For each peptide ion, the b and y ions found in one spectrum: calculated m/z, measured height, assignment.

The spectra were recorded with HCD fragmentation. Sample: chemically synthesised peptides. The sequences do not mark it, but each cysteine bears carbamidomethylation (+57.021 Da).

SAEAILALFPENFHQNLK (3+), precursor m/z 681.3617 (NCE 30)
147.11 11 y1
159.08 34 b2
260.20 3 y2
288.12 38 b3
359.16 54 b4
374.24 6 y3
472.24 24 b5
502.30 6 y4
563.79 100 y9^2+
637.32 56 y10^2+
639.36 10 y5
656.36 8 b7
693.86 15 y11^2+
729.38 30 y12^2+
785.92 33 y13^2+
786.43 30 y6
842.46 8 y14^2+
877.98 5 y15^2+
900.47 9 y7
1029.51 7 y8
1126.56 74 y9
1273.63 20 y10
1386.72 6 y11
1457.75 5 y12

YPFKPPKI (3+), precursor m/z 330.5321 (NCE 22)
132.10 4 y1
227.65 7 y4^2+
260.20 4 y2
261.12 4 b2
357.25 10 y3
365.24 5 y6^2+
413.76 100 y7^2+
454.30 39 y4
582.40 16 y5
729.47 16 y6

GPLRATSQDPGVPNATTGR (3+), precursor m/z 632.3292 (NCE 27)
155.08 5 b2
175.12 1 y1
232.14 1 y2
333.19 1 y3
358.69 48 y7^2+
406.22 1 b8^2+
408.22 1 y8^2+
424.27 1 b4
434.24 2 y4
463.74 6 b9^2+
485.26 12 y10^2+
495.30 1 b5
505.27 6 y5
512.26 2 b10^2+
540.78 16 b11^2+
590.31 16 b12^2+
596.35 2 b6
619.32 8 y6
683.38 1 b7
716.37 100 y7
811.44 5 b8
815.44 1 y8
872.46 4 y9
926.47 28 b9
969.51 8 y10
1080.54 16 b11
1084.54 1 y11
1179.61 21 b12

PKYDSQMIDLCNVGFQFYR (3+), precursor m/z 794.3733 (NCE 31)
175.12 10 y1
226.15 9 b2
338.18 7 y2
389.22 2 b3
425.69 3 b7^2+
458.74 1 y7^2+
485.25 12 y3
504.25 5 b4
539.75 17 b9^2+
591.28 3 b5
596.29 5 b10^2+
613.31 13 y4
676.30 2 b11^2+
719.34 9 b6
733.33 6 b12^2+
760.38 14 y5
782.86 3 b13^2+
817.40 100 y6
850.38 16 b7
916.47 19 y7
963.46 12 b8
1030.51 26 y8
1078.48 17 y17^2+
1078.49 17 b9
1142.53 1 y18^2+
1190.54 15 y9
1191.57 17 b10
1303.63 3 y10
1351.60 2 b11
1418.65 6 y11
1465.65 3 b12
1621.73 1 b14

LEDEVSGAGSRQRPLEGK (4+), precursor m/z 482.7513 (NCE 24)
204.13 5 y2
243.13 24 b2
358.16 3 b3
419.23 2 y12^3+
448.24 8 y13^3+
481.27 13 y14^3+
524.28 7 y15^3+
562.62 100 y16^3+
564.32 1 y10^2+
575.62 2 b16^3+
605.64 29 y17^3+
628.35 5 y12^2+
671.86 25 y13^2+
721.40 17 y14^2+
741.87 4 b14^2+
785.92 3 y15^2+

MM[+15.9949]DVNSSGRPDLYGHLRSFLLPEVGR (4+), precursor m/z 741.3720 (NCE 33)
175.12 12 y1
279.08 14 b2
279.16 4 y5^2+
331.21 19 y3
394.11 20 b3
460.25 2 y4
557.30 13 y5
643.88 2 y11^2+
670.39 4 y6
712.41 3 y12^2+
728.07 3 y19^3+
740.92 5 y13^2+
757.08 9 y20^3+
783.47 3 y7
786.09 23 y21^3+
822.45 5 y14^2+
824.10 57 y22^3+
857.13 39 y23^3+
879.00 27 y15^2+
895.47 100 y24^3+
930.54 4 y8
936.51 3 y16^2+
944.48 15 y25^3+
985.04 18 y17^2+
1017.57 6 y9
1178.63 4 y21^2+

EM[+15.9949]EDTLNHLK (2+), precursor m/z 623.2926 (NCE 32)
147.11 38 y1
260.20 38 y2
277.09 31 b2
312.70 2 y5^2+
363.22 6 y6^2+
397.26 51 y3
406.13 3 b3
420.73 9 y7^2+
485.25 9 y8^2+
493.70 2 b8^2+
511.30 63 y4
521.15 2 b4
558.77 17 y9^2+
622.20 1 b5
624.38 52 y5
725.43 72 y6
840.46 73 y7
849.33 1 b7
969.50 100 y8
986.39 4 b8
1099.47 3 b9
1116.54 2 y9

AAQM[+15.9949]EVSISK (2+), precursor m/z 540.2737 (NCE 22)
143.08 12 b2
147.11 5 y1
234.14 22 y2
271.14 13 b3
347.23 6 y3
418.18 7 b4
434.26 27 y4
469.24 100 y8^2+
504.76 29 y9^2+
533.33 12 y5
547.22 7 b5
646.29 12 b6
662.37 15 y6
733.32 3 b7
809.41 34 y7
846.40 4 b8
933.43 1 b9
937.47 15 y8

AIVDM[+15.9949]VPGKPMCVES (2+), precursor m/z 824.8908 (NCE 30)
106.05 1 y1
185.13 24 b2
235.09 2 y2
284.20 4 b3
399.22 7 b4
494.19 2 y4
502.73 1 y9^2+
546.26 23 b5
645.33 14 b6
722.28 21 y6
742.38 3 b7
850.38 4 y7
907.40 4 y8
1004.45 100 y9
1103.52 8 y10
1250.56 3 y11
1365.58 6 y12
1464.65 3 y13

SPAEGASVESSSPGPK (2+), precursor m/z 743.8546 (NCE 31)
147.11 2 y1
185.09 48 b2
244.17 7 y2
256.13 64 b3
301.19 4 y3
385.17 53 b4
398.24 58 y4
442.19 15 b5
513.23 27 b6
523.26 2 y11^2+
572.30 13 y6
600.26 12 b7
616.29 3 y13^2+
651.81 3 y14^2+
659.34 34 y7
699.33 7 b8
700.34 39 y15^2+
788.38 66 y8
828.37 5 b9
887.45 39 y9
915.41 2 b10
974.48 93 y10
1045.52 29 y11
1102.54 100 y12
1231.58 43 y13
1302.62 29 y14

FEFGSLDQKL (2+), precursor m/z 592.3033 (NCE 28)
132.10 5 y1
260.20 9 y2
277.12 74 b2
380.71 1 y7^2+
388.26 10 y3
424.19 5 b3
454.25 11 y8^2+
481.21 1 b4
503.28 11 y4
568.24 2 b5
616.37 8 y5
681.32 1 b6
703.40 11 y6
760.42 39 y7
796.35 2 b7
907.49 100 y8
924.41 2 b8
1036.53 11 y9
1052.50 1 b9